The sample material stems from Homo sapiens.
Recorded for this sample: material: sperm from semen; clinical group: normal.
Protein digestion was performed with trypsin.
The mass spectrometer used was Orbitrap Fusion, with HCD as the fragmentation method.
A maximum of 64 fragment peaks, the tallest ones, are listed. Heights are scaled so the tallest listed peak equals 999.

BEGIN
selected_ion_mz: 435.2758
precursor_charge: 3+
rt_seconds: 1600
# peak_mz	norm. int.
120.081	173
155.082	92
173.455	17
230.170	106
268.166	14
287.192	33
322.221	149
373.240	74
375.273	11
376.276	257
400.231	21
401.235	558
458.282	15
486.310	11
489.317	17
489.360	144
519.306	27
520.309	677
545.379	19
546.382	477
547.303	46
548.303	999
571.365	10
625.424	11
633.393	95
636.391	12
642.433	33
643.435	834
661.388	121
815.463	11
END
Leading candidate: (+229.16)-GNFIPGLK(+229.16)
Estimated probability: 99%
Alternatives: nothing close
Formula: C56[13C]8H104N12[15N]2O14
Calculated monoisotopic mass: 1302.8066 Da
Explained intensity: 95%
Order not fixed by the main ion series: none
Annotation:
- Imm-F, 120.081
- PG internal, 155.082
- whole tag, 230.170
- IPG internal, 268.166
- b1, 287.192
- y4^2, 322.221
- a2, 373.240
- y1, 376.276
- b2, 401.235
- y2, 489.360
- a3, 520.309
- y3, 546.382
- b3, 548.303
- y4-H2O, 625.424
- a4, 633.393
- y4, 643.435
- b4, 661.388
- b6, 815.463